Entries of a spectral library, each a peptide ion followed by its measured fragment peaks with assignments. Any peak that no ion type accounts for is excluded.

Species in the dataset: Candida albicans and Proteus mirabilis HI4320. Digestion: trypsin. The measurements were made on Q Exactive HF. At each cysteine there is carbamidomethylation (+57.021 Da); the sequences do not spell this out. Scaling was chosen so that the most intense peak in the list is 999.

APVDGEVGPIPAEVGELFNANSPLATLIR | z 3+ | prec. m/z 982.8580
• [120.081,657] (imm F)
• [141.103,320] (a2+)
• [169.096,488] (b2+)
• [175.118,569] (y1+)
• [187.071,259] (GE internal)
• [201.088,110] (AE internal)
• [271.177,145] (y2-NH3+)
• [286.141,191] (GEV internal)
• [288.204,172] (y2+)
• [298.140,999] (PAE internal)
• [300.156,119] (AEV internal)
• [312.156,317] (PVD internal)
• [397.209,193] (PAEV internal)
• [401.287,281] (y3+)
• [454.230,136] (PAEVG internal)
• [498.219,160] (PVDGE internal)
• [502.334,270] (y4+)
• [569.254,295] (b6+)
• [573.374,154] (y5+)
• [583.273,351] (PAEVGE internal)
• [668.327,338] (b7+)
• [783.508,782] (y7+)
• [870.537,440] (y8+)
• [935.480,998] (b10+)
• [984.578,659] (y9+)
• [1055.614,454] (y10+)
• [1169.655,411] (y11+)
• [1316.735,431] (y12+)
Posterior probability: 0.99

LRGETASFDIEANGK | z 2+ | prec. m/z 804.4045
• [120.081,157] (imm F)
• [129.102,396] (y1-H2O+)
• [130.087,162] (y1-NH3+)
• [147.113,283] (y1+)
• [186.124,124] (y2-H2O+)
• [204.135,553] (y2+)
• [253.165,118] (b2-NH3+)
• [301.152,237] (y3-NH3+)
• [318.178,266] (y3+)
• [372.189,175] (y4-NH3+)
• [389.215,295] (y4+)
• [518.258,102] (y5+)
• [628.344,117] (b6+)
• [631.339,97] (y6+)
• [715.373,100] (b7+)
• [977.471,999] (b9+)
• [1090.556,145] (b10+)
• [1219.603,289] (b11+)
Posterior probability: 0.99

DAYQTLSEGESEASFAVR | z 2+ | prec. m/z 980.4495
• [136.075,999] (imm Y)
• [159.077,66] (a2+)
• [175.119,240] (y1+)
• [187.071,96] (b2+)
• [212.102,162] (QT-H2O internal)
• [230.113,64] (QT internal)
• [235.107,49] (AY internal)
• [274.187,64] (y2+)
• [292.128,280] (YQ internal)
• [345.224,107] (y3+)
• [350.133,127] (b3+)
• [375.166,142] (YQT-H2O internal)
• [393.175,47] (YQT internal)
• [492.289,60] (y4+)
• [561.227,99] (b5-H2O+)
• [579.236,82] (b5+)
• [579.330,89] (y5+)
• [650.367,202] (y6+)
• [779.398,42] (y7+)
• [866.436,236] (y8+)
• [995.467,61] (y9+)
• [1034.483,40] (y10-H2O+)
• [1052.500,426] (y10+)
• [1181.534,141] (y11+)
• [1268.576,459] (y12+)
• [1381.655,190] (y13+)
• [1482.707,189] (y14+)
Posterior probability: 0.99

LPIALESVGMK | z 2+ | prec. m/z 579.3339
• [129.103,354] (y1-H2O+)
• [147.113,289] (y1+)
• [157.134,133] (IA-CO internal)
• [183.149,999] (a2+)
• [185.127,136] (IA internal)
• [211.144,468] (b2+)
• [282.182,277] (PIA internal)
• [335.177,228] (y3+)
• [434.246,108] (y4+)
• [521.274,165] (y5+)
• [650.322,188] (y6+)
• [763.404,164] (y7+)
• [834.430,582] (y8+)
• [947.511,161] (y9+)
Posterior probability: 0.99